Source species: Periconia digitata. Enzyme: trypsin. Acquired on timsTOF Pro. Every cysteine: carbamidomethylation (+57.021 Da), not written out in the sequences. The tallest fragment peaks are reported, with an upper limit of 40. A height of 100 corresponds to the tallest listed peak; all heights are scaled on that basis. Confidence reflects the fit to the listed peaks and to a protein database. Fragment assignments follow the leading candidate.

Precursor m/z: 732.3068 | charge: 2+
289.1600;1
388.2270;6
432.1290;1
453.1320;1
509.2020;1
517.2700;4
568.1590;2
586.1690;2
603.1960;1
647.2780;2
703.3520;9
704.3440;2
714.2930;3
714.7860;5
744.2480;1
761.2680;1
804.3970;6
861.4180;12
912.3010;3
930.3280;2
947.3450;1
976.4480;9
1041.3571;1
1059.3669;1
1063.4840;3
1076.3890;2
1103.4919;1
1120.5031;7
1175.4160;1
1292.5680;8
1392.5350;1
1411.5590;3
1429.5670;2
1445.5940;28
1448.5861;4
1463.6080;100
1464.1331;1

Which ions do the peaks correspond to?
289.1600: y2+ +NR, 388.2270: y3+ +V, 517.2700: y4+ +E, 703.3520: y5+ +W, 804.3970: y6+ +T, 861.4180: y7+ +G, 976.4480: y8+ +D, 1063.4840: y9+ +S, 1120.5031: y10+ +G, 1292.5680: y12+ +GD, 603.1960: b7+, 761.2680: b9+ +GT, 947.3450: b10+ +W, 1076.3890: b11+ +E, 586.1690: b7-NH3+, 744.2480: b9-NH3+, 930.3280: b10-NH3+, 1059.3669: b11-NH3+, 1463.6080: parent+

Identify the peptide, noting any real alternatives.
GNGDGSDGTWEVNR [0.99]